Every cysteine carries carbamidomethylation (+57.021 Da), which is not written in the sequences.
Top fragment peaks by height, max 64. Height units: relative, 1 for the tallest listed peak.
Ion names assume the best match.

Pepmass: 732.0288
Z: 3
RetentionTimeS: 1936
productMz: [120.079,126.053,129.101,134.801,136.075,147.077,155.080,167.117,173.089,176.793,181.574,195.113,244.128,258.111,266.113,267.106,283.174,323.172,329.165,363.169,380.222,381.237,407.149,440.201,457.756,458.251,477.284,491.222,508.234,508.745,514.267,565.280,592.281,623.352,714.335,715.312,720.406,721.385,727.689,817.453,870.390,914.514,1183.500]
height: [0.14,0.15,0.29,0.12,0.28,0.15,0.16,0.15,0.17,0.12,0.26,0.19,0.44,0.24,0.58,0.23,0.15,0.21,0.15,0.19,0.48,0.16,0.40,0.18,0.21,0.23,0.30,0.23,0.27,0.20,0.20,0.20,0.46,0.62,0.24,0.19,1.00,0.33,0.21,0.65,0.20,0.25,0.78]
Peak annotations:
147.077	y1
244.128	y2
623.352	y6
720.406	y7
817.453	y8
914.514	y9
457.756	y9^2
266.113	b3
363.169	b4
491.222	b5
870.390	b9
1183.500	b12
715.312	b8-H2O
155.080	int(GP)
167.117	int(PP-CO)
195.113	int(PP)
283.174	int(PGK)
323.172	int(PPQ)
477.284	int(PPPGK)
Possible peptides:
1) [Gln->pyro-Glu]-QGPPQQGGHQQGPPPPPPGKPQ, 99%
Mods: cyclisation to pyroglutamate on the N-terminus; Monoisotopic mass: 2193.0715 Da; Intensity explained: 54%; Bonds covered: 11 of 21; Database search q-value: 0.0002; Protein: Salivary acidic proline-rich phosphoprotein 1/2 (PRH1, P02810); Protein's organism: Homo sapiens; Observed mass: 2193.065 Da; Residues whose order the peaks leave open: Q1-P3, Q6-H9, Q10-G12, P17-K20

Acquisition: Species of origin: Homo sapiens. Digestion enzyme: none used. Instrument used: Orbitrap Eclipse. Fragmentation used: HCD.